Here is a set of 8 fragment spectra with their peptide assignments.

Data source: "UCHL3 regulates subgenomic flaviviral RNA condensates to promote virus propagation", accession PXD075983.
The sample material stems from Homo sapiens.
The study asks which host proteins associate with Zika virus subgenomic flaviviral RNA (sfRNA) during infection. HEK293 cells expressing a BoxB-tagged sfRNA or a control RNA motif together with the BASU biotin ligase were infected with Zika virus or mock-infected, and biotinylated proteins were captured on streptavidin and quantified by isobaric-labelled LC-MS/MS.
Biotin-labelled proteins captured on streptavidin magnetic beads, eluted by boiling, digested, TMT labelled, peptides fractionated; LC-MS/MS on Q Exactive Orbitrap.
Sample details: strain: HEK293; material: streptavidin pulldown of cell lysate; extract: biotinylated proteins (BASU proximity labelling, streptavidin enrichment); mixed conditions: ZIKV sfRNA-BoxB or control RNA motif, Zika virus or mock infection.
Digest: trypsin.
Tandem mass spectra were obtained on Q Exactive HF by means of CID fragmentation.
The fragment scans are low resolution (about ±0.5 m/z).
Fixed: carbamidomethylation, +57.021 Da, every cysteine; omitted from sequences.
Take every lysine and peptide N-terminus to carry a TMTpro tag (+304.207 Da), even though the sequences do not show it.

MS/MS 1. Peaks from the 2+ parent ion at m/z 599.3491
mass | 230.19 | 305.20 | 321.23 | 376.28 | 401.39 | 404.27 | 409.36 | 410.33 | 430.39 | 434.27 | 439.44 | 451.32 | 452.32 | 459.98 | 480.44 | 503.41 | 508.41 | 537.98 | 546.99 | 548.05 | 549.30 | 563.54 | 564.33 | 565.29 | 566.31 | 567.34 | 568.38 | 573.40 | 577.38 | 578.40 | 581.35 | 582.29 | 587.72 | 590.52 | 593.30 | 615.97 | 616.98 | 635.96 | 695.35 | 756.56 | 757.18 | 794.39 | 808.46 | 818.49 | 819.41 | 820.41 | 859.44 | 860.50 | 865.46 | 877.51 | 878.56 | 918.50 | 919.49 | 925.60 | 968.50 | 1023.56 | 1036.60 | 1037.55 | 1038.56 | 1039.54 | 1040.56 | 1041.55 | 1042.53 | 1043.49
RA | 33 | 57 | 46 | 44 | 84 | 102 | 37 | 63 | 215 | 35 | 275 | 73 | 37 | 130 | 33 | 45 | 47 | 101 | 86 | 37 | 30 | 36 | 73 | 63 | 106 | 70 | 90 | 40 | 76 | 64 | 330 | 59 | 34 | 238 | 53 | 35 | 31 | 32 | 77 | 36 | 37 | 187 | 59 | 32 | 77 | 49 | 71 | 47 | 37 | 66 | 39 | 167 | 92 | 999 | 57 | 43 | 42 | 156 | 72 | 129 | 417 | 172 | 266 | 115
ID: VYQLGGTR
ID confidence: high, 90%
Other possibilities: none
Measured neutral mass: 1196.684 Da | Order taken from the database: Y2-Q3, G6-T7
What each peak is:
y5	503.41
y7 +YQ	794.39
b1 +V	404.27
b3 +YQ	695.35
b4 +L	808.46
b5 +G	865.46
b7 +GT	1023.56
a1	376.28
precursor-H2O(2+)	590.52

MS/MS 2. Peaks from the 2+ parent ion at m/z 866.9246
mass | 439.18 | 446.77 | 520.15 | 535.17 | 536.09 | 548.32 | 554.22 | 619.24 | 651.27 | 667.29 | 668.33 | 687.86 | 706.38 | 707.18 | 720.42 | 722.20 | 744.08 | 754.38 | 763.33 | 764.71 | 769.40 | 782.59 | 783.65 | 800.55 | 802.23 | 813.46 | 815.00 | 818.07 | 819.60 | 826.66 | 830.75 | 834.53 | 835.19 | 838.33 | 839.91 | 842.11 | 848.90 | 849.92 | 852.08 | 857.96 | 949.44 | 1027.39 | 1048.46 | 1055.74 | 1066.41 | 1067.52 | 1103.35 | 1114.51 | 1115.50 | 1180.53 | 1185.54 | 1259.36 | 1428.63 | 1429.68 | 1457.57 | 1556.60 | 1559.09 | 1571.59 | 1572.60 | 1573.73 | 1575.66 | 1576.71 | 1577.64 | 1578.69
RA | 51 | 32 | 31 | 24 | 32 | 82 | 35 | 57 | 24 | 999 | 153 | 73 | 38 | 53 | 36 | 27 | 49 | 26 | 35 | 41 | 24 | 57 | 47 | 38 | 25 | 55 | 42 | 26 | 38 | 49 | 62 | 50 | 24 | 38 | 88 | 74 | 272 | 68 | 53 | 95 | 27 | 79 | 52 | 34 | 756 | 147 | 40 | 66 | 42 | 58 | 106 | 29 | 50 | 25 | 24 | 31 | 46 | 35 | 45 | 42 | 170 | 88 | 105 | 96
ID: GGEASGTSDGGPPPSR
ID confidence: very high, 99%
Other possibilities: none
Measured neutral mass: 1731.835 Da | Order taken from the database: G1-E3, T7-D9, P12-R16
What each peak is:
y7	667.29
y11	1027.39
y12 +S	1114.51
y13 +A	1185.54
b3 +GGE	548.32
b4 +A	619.24
b5 +S	706.38
b6 +G	763.33
b9 +TSD	1066.41
b11 +GG	1180.53
y4-NH3	439.18
b9-H2O	1048.46
precursor-H2O(2+)	857.96
y7 13C	668.33
b9 13C	1067.52
y12 13C	1115.50

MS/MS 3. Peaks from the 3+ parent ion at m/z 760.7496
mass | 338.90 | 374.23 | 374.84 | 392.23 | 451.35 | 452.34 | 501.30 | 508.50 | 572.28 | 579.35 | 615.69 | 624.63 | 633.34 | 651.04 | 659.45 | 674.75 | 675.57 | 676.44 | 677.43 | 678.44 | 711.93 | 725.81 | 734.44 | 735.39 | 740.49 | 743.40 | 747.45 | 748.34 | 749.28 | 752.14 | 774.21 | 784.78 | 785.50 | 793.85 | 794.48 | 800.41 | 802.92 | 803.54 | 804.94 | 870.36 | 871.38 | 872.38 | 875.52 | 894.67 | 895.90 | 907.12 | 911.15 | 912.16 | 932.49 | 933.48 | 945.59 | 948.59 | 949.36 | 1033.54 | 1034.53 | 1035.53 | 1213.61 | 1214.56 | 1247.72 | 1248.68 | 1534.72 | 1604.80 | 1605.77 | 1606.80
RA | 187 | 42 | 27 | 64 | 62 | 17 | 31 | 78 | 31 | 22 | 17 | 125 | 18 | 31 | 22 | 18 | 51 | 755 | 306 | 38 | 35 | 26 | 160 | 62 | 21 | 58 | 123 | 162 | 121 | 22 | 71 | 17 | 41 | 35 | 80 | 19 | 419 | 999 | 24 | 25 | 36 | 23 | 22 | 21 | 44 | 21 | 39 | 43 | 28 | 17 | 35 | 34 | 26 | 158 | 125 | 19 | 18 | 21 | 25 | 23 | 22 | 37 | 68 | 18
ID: SPGSTPTTPTSSQAPQK
ID confidence: very high, 99%
Other possibilities: none
Measured neutral mass: 2279.227 Da | Order taken from the database: P2-S4, P6-T7, P9-S12
What each peak is:
y1 +K	451.35
y2 +Q	579.35
y3 +P	676.44
y3(2+)	338.90
y4 +A	747.45
y4(2+)	374.23
y5 +Q	875.52
y9	1247.72
y9(2+)	624.63
y12(2+) +PTT	774.21
b1 +S	392.23
b4 +PGS	633.34
b5 +T	734.44
b7 +PT	932.49
b8 +T	1033.54
b14	1604.80
b14(2+)	802.92
y3-NH3	659.45
b11-H2O(2+)	651.04
y1 13C	452.34
y3 13C	677.43
b5 13C	735.39
b7 13C	933.48
b8 13C	1034.53
y9 13C	1248.68

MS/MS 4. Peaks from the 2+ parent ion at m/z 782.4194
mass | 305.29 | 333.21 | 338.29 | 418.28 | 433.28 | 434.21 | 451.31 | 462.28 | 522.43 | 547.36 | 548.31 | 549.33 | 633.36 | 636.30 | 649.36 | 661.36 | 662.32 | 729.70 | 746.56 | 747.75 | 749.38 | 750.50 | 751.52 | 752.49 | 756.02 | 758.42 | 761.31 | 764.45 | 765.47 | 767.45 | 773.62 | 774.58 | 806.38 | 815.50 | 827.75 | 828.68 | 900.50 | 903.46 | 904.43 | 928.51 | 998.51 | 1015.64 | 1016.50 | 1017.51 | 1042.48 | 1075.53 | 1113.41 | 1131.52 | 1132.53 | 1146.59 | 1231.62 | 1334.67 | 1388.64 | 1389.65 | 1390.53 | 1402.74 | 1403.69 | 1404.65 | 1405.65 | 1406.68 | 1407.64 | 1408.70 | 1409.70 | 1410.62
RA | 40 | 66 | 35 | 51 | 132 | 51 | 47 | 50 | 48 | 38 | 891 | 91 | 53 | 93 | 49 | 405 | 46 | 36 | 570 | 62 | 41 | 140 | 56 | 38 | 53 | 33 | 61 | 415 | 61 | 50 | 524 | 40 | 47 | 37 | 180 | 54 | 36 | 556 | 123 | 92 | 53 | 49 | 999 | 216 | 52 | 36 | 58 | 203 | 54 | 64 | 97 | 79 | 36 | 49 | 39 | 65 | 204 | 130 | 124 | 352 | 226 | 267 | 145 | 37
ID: QDLPGLSSESAR
ID confidence: very high, 99%
Other possibilities: none
Measured neutral mass: 1562.824 Da | Order taken from the database: S10-A11
What each peak is:
y3 +SAR	333.21
y4 +E	462.28
y6 +SS	636.30
y7 +L	749.38
y8 +G	806.38
y9 +P	903.46
y10 +L	1016.50
y11 +D	1131.52
b1 +Q	433.28
b2 +D	548.31
b3 +L	661.36
b4 +P	758.42
b5 +G	815.50
b6 +L	928.51
b7 +S	1015.64
b9 +SE	1231.62
b11 +SA	1389.65
a3	633.36
a6	900.50
precursor-H2O(2+)	773.62
b1 13C	434.21
b3 13C	662.32
y9 13C	904.43
y10 13C	1017.51
y11 13C	1132.53
b11 13C	1390.53

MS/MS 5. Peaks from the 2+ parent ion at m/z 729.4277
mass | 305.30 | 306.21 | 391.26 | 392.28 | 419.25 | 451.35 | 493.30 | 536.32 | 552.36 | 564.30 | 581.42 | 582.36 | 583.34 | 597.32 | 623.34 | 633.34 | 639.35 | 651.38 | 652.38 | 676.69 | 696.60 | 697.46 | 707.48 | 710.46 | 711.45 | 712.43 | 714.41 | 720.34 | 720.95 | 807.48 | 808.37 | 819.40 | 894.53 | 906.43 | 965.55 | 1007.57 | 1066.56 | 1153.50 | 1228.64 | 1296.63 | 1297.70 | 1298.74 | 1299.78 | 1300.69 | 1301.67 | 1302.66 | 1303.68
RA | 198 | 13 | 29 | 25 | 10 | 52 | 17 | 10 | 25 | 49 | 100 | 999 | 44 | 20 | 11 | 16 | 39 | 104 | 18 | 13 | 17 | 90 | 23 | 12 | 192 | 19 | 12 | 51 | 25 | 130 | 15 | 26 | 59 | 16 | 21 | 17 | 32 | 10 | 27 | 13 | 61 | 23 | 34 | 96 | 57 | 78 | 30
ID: STASPASTK
ID confidence: very high, 99%
Other possibilities: none
Measured neutral mass: 1456.841 Da | Order taken from the database: P5-A6
What each peak is:
y1 +K	451.35
y2 +T	552.36
y3 +S	639.35
y5 +PA	807.48
y6 +S	894.53
y7 +A	965.55
y8 +T	1066.56
b1 +S	392.28
b2 +T	493.30
b3 +A	564.30
b4 +S	651.38
b6 +PA	819.40
b7 +S	906.43
b8 +T	1007.57
b4-H2O	633.34
a3	536.32
b4 13C	652.38
y5 13C	808.37

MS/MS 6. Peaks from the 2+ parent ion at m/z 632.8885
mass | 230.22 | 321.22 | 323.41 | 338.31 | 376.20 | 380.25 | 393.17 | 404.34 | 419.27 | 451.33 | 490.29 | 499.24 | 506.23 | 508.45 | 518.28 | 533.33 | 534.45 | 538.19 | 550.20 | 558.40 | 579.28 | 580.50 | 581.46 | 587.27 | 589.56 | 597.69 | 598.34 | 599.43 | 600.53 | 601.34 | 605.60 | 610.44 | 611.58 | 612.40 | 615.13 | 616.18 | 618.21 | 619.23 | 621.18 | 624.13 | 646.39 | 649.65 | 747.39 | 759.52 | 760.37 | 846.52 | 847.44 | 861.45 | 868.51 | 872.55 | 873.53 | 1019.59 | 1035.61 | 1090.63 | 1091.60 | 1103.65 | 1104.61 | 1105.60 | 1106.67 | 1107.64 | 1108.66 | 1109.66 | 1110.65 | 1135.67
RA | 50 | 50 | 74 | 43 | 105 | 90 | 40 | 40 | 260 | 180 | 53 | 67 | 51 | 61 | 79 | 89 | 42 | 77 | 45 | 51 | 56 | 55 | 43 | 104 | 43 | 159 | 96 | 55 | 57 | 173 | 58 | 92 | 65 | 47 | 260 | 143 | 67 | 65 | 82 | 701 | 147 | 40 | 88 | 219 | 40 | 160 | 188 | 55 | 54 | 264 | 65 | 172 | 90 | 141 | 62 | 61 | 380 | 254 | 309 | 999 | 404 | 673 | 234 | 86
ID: NVQLLFAR
ID confidence: very high, 99%
Other possibilities: none
Measured neutral mass: 1263.762 Da | Order taken from the database: none
What each peak is:
y3 +FAR	393.17
y4 +L	506.23
y6 +QL	747.39
y7 +V	846.52
b1 +N	419.27
b2 +V	518.28
b3 +Q	646.39
b4 +L	759.52
b5 +L	872.55
b6 +F	1019.59
b7 +A	1090.63
y3-NH3	376.20
y5-H2O	601.34
a2	490.29
precursor-H2O(2+)	624.13
b4 13C	760.37
b5 13C	873.53
b7 13C	1091.60

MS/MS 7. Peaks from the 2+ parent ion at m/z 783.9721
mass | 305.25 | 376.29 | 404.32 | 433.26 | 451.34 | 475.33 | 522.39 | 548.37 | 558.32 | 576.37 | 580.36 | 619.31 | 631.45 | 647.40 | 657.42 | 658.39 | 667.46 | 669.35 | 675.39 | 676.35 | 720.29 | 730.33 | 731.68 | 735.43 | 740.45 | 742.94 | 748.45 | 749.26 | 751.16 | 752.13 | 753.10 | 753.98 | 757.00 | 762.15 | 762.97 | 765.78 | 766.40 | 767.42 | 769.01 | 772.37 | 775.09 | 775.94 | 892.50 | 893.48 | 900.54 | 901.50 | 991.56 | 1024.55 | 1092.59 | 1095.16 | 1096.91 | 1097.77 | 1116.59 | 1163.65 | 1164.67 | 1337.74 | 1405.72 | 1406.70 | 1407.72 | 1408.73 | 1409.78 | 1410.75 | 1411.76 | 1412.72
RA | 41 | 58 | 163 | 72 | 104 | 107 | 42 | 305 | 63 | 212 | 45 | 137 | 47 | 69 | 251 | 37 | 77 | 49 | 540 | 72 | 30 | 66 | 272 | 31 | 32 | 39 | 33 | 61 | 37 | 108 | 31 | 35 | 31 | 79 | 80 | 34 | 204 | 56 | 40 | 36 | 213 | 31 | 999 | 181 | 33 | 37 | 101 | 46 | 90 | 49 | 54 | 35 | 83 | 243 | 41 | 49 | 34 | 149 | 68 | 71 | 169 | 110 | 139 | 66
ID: VATVPQSEK
ID confidence: very high, 99%
Other possibilities: none
Measured neutral mass: 1565.930 Da | Order taken from the database: none
What each peak is:
y1 +K	451.34
y2 +E	580.36
y3 +S	667.46
y5 +PQ	892.50
y6 +V	991.56
y7 +T	1092.59
y8 +A	1163.65
b1 +V	404.32
b2 +A	475.33
b3 +T	576.37
b4 +V	675.39
b5 +P	772.37
b6 +Q	900.54
b8 +SE	1116.59
y1-H2O	433.26
b3-H2O	558.32
b4-H2O	657.42
a1	376.29
a3	548.37
a4	647.40
precursor-H2O(2+)	775.09
b4-H2O 13C	658.39
b4 13C	676.35
y5 13C	893.48
y8 13C	1164.67

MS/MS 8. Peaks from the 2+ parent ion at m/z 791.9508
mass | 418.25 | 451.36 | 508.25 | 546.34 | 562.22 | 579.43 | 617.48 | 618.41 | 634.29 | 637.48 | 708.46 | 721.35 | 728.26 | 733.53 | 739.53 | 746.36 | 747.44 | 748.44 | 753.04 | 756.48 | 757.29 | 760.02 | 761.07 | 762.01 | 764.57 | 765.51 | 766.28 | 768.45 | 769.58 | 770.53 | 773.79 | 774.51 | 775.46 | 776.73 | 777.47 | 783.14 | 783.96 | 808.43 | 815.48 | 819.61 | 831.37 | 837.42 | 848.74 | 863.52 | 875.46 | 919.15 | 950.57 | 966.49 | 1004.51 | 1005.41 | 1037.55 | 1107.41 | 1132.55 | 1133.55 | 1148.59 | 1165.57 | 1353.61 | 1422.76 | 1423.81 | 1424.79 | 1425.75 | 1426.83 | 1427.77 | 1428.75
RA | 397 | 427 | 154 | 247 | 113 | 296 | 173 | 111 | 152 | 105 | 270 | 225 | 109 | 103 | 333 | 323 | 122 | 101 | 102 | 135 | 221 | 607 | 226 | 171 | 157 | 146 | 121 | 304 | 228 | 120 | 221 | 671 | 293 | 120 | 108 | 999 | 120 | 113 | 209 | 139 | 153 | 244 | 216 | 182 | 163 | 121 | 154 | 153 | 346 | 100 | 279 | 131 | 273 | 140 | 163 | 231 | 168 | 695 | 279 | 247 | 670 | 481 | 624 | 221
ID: LQAEEEQK
ID confidence: very high, 99%
Other possibilities: none
Measured neutral mass: 1581.887 Da | Order taken from the database: none
What each peak is:
y1 +K	451.36
y2 +Q	579.43
y3 +E	708.46
y4 +E	837.42
y5 +E	966.49
y6 +A	1037.55
y7 +Q	1165.57
b1 +L	418.25
b2 +Q	546.34
b3 +A	617.48
b4 +E	746.36
b5 +E	875.46
b6 +E	1004.51
b7 +Q	1132.55
y7-NH3	1148.59
precursor-H2O(2+)	783.14
b4 13C	747.44
b6 13C	1005.41
b7 13C	1133.55